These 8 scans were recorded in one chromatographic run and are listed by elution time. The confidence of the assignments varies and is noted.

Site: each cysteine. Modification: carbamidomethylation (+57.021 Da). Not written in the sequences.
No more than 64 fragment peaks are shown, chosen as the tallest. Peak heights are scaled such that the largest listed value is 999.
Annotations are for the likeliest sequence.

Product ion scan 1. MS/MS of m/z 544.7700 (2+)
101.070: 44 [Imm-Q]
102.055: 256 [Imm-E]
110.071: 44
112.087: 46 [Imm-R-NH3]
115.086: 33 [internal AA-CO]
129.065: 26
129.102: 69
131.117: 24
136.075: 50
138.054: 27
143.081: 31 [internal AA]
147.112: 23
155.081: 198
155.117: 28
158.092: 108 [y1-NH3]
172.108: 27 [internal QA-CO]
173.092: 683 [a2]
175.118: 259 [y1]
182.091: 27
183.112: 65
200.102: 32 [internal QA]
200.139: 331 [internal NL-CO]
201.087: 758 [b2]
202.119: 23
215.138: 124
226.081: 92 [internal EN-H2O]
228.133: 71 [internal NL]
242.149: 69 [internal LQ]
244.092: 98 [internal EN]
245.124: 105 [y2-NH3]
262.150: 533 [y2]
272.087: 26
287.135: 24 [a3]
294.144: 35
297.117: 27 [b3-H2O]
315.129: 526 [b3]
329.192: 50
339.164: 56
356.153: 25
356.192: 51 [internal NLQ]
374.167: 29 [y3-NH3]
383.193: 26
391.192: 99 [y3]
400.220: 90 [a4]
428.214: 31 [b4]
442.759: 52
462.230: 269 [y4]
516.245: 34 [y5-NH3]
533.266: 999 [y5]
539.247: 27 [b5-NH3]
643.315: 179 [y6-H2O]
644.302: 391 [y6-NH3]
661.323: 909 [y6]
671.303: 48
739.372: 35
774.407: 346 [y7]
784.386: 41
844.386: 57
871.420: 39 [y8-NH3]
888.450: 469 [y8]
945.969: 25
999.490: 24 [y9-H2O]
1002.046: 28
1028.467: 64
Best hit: AENLQAAESR
Match confidence: 0.99
Explained intensity: 86%
Backbone bonds with an ion: 8 of 9
Neutral mass: 1087.525 Da

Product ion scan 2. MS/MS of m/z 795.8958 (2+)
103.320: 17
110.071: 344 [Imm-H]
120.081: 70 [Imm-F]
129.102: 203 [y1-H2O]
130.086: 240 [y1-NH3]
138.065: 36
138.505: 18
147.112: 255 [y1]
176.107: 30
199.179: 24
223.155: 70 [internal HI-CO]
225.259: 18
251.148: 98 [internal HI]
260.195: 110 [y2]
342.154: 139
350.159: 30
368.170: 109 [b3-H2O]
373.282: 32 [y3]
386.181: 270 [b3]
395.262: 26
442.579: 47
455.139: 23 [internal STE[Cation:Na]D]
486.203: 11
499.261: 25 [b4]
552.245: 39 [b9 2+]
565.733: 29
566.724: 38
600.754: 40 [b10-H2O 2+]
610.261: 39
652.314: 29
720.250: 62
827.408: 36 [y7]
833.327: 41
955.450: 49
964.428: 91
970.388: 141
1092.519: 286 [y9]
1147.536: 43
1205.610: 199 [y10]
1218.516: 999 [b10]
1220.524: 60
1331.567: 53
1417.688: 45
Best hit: FTHIHQSTEDLIK with a sodium ion in place of a proton (+21.982 Da); the site is not settled
Match confidence: 0.90
Neutral mass: 1589.777 Da

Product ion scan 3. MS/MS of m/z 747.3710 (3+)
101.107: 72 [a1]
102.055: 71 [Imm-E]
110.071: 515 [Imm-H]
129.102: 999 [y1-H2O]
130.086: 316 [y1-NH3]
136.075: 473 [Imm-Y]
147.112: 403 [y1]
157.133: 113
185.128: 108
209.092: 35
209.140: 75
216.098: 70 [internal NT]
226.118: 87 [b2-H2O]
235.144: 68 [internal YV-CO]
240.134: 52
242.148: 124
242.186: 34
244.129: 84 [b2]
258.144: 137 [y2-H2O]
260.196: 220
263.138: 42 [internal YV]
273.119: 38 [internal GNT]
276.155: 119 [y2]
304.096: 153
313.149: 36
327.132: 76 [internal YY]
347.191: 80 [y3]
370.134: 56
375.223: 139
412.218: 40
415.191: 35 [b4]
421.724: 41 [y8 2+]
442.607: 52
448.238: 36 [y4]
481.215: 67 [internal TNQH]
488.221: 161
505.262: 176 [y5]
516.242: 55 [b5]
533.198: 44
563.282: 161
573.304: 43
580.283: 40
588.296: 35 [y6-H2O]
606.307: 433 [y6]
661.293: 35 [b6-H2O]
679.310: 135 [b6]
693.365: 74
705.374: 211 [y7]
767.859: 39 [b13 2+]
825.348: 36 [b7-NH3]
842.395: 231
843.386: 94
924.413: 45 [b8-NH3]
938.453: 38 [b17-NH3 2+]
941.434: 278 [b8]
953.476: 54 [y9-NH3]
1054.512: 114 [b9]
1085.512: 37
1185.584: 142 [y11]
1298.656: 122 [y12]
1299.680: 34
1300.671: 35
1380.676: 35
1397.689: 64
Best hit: KN[Deamidated]GNTYYVLTNQHVTGTAEK picked at isotope +1
Match confidence: 0.85
Explained intensity: 72%
Backbone bonds with an ion: 14 of 19
Neutral mass: 2239.091 Da (M+1 peak)

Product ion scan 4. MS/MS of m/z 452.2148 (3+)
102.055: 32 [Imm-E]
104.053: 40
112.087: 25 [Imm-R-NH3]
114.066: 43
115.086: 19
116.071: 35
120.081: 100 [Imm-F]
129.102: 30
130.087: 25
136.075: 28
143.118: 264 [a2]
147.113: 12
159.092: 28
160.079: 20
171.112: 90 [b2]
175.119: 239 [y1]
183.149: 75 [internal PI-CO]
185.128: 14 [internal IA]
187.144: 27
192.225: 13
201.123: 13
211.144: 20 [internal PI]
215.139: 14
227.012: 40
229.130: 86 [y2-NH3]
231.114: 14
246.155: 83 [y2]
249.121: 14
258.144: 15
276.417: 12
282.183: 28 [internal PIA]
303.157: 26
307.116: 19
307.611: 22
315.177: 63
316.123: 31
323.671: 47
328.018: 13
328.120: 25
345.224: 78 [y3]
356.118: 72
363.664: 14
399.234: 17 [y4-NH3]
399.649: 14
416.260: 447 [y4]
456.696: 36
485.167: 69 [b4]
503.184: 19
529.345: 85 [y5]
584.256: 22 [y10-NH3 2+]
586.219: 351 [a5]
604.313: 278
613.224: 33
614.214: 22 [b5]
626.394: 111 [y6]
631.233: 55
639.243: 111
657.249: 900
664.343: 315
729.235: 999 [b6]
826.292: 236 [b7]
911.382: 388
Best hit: GLEFEDPIAVAR with a calcium ion in place of two protons (+37.947 Da); the site is not settled
Match confidence: 0.90
Neutral mass: 1353.623 Da

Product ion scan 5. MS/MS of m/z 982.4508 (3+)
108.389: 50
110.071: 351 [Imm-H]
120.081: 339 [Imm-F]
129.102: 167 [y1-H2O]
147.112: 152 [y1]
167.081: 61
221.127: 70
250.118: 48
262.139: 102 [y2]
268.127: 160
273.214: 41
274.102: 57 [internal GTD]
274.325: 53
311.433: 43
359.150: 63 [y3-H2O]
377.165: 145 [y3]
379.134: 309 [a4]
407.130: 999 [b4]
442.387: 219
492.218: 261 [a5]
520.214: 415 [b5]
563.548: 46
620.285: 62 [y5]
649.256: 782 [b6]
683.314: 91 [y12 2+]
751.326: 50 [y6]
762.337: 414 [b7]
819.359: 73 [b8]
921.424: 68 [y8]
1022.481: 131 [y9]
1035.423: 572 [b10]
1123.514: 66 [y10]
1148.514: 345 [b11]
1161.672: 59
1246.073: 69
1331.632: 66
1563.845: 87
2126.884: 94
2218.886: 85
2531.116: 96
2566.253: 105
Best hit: DN[Ammonia-loss]GHIEIGTDLPSTFNQTTGLMDKDDK
Match confidence: 0.70
Neutral mass: 2944.331 Da

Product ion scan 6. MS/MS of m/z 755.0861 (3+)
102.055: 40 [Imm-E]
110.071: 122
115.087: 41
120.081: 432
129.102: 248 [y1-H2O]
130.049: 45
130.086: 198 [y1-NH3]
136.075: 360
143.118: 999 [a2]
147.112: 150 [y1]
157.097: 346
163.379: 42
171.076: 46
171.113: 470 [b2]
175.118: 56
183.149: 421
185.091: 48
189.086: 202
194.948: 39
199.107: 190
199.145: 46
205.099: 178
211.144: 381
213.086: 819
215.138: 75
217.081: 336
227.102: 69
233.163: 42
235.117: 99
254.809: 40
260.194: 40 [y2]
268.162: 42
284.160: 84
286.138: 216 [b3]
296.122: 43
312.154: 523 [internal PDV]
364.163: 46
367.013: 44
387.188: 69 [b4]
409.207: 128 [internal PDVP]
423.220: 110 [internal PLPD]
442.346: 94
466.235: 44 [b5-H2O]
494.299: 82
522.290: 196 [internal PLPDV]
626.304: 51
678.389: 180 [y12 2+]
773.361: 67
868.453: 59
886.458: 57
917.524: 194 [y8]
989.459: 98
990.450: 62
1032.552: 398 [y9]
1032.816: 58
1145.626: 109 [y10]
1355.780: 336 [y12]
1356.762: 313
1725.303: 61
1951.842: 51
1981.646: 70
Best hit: GIDTPLPDVPLIN[Deamidated]GTKEELIK
Match confidence: 0.90
Explained intensity: 44%
Backbone bonds with an ion: 9 of 20
Neutral mass: 2262.236 Da

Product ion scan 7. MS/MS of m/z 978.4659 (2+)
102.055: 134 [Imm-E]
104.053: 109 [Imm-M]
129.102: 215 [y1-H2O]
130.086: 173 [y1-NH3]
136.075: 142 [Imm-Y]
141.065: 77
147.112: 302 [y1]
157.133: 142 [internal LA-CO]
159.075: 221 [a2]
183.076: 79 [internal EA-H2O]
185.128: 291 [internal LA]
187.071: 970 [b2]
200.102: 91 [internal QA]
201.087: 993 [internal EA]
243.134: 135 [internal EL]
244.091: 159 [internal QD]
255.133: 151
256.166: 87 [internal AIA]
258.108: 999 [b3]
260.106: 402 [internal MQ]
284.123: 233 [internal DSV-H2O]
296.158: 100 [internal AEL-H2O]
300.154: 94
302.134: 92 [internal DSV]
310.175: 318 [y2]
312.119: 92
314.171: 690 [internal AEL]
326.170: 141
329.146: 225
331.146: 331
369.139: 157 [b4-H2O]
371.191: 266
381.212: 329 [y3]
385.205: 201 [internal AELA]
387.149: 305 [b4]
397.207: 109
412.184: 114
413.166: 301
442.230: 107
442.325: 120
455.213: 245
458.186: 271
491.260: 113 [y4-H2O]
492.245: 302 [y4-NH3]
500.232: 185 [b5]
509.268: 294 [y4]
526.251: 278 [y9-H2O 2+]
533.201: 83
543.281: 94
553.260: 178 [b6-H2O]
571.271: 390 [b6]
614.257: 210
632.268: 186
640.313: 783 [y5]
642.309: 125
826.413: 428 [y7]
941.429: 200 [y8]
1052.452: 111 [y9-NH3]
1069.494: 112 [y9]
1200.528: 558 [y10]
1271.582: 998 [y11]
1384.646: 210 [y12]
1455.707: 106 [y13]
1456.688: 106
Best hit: GEAELAIAMQDSVMQAYK picked at isotope +1
Match confidence: 0.99
Explained intensity: 79%
Backbone bonds with an ion: 15 of 17
Neutral mass: 1954.917 Da (M+1 peak)

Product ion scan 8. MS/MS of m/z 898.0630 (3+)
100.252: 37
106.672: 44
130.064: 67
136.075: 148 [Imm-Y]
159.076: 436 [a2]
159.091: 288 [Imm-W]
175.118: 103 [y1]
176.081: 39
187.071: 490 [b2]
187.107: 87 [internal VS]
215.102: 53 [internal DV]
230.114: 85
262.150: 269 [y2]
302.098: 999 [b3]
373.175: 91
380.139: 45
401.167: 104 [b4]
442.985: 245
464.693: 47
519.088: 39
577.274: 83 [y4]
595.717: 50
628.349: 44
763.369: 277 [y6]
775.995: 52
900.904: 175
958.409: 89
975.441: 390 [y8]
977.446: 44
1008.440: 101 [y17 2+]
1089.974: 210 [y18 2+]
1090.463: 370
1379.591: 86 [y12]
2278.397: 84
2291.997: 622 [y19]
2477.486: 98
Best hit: DADVLYTDIWVSMGEPDSVWESR plus a sodium ion in place of a proton (+21.982 Da), site not determined
Match confidence: 0.90
Neutral mass: 2691.167 Da

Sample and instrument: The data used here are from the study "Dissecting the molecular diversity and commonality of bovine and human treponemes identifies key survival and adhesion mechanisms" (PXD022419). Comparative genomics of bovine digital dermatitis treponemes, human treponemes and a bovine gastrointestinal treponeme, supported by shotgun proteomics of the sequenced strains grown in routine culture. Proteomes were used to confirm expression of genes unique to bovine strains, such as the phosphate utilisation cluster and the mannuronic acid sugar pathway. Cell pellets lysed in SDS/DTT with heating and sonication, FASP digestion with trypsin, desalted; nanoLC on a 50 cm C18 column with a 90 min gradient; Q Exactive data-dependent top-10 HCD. Cleavage enzyme: trypsin. The instrument was Q Exactive.